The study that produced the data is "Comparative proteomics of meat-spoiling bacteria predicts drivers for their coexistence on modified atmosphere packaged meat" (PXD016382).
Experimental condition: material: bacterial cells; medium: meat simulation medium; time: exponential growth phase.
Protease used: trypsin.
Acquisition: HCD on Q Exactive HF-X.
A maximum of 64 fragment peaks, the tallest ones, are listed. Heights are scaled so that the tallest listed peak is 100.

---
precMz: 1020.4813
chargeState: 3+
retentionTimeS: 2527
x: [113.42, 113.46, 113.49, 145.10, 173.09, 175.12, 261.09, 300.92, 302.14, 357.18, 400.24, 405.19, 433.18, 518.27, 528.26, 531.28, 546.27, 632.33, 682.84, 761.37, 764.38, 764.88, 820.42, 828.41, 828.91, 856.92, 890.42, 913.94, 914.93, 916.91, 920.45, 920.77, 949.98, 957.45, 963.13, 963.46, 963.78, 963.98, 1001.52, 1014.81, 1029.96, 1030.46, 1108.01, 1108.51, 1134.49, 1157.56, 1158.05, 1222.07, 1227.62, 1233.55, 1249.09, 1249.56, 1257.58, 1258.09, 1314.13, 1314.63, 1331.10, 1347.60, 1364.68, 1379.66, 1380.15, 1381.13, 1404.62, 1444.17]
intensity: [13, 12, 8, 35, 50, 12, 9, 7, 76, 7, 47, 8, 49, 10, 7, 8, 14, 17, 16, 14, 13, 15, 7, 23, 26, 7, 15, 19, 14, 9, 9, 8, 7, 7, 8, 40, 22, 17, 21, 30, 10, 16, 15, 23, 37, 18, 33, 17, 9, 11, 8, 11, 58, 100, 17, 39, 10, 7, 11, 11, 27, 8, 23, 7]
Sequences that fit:
  TAEMIAEVRPEHYQGNVDEEETMPGAR (confidence 0.99)
Chemical formula: C127H199N37O47S2; Share of listed intensity explained: 80%; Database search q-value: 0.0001; Source protein: 4-hydroxy-tetrahydrodipicolinate reductase (dapB, A0A291KI08); Precursor neutral mass: 3058.422 Da; Order taken from the database: T1-A2, P10-E11, D18-E19, P24-A26
Fragment assignments:
y22++ M+1	1258.09
b3	302.14
y22++	1257.58
b2	173.09
b4	433.18
y4	400.24
y23++ M+1	1314.63
y10	1134.49
a2	145.10
parent-NH3+++	1014.81
y24++ M+1	1380.15
b14++ M+1	828.91
y19++ M+1	1108.51
b14++	828.41
y13	1404.62
b9	1001.52
b16++	913.94
y20++	1157.56
y21++	1222.07
y23++	1314.13
y6	632.33
y18++ M+1	1030.46
b12++	682.84
y19++	1108.01
y8	890.42
b13++ M+1	764.88
y7	761.37
b5	546.27
b13++	764.38
y1	175.12
y24++	1379.66
y11	1233.55
b12	1364.68
a5	518.27
y18++	1029.96
b11	1227.62
internal EM	261.09
y16++	916.91
y22-NH3++	1249.09
y5	531.28
a4	405.19
y25++	1444.17
y12	1347.60
b5-H2O	528.26
b15++	856.92